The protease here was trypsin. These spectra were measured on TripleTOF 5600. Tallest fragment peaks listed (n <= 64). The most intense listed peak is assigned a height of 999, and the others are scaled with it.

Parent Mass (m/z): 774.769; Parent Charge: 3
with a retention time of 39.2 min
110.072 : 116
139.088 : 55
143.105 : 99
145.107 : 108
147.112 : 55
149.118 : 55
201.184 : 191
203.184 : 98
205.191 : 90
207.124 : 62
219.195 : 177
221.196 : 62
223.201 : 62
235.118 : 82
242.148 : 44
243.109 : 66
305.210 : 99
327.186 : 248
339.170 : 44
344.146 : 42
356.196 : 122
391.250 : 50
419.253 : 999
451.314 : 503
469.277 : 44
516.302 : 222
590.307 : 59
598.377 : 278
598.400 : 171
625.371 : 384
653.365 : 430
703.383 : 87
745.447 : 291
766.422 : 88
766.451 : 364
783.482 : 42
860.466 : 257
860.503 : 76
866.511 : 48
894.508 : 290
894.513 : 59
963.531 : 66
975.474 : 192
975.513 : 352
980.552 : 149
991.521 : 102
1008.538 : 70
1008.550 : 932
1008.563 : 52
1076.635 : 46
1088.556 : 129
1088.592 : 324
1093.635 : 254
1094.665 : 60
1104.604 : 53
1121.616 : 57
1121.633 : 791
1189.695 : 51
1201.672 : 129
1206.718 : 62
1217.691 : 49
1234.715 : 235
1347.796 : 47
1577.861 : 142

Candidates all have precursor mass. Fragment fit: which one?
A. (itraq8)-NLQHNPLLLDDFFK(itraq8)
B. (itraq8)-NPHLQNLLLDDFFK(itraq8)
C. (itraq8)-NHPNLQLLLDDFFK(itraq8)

Result: B, (itraq8)-NPHLQNLLLDDFFK(itraq8).

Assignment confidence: very strong
Annotation:
m/z 451.31: y1
m/z 598.38: y2
m/z 745.45: y3
m/z 860.47: y4
m/z 975.51: y5
m/z 1088.59: y6
m/z 1201.67: y7
m/z 419.25: b1
m/z 516.30: b2
m/z 653.37: b3
m/z 327.19: b3²⁺
m/z 766.45: b4
m/z 894.51: b5
m/z 1008.55: b6
m/z 1121.63: b7
m/z 1234.72: b8
m/z 1347.80: b9
m/z 1577.86: b11
m/z 991.52: b6-NH3
m/z 1104.60: b7-NH3
m/z 1217.69: b8-NH3
m/z 625.37: a3
m/z 866.51: a5
m/z 980.55: a6
m/z 1093.64: a7
m/z 1206.72: a8
m/z 207.12: PH-CO internal
m/z 235.12: PH internal
m/z 242.15: LQ internal
m/z 243.11: QN internal
m/z 344.15: LDD internal
m/z 469.28: LQNL internal
m/z 703.38: PHLQNL internal
m/z 110.07: imm. H
m/z 305.21: cleaved tag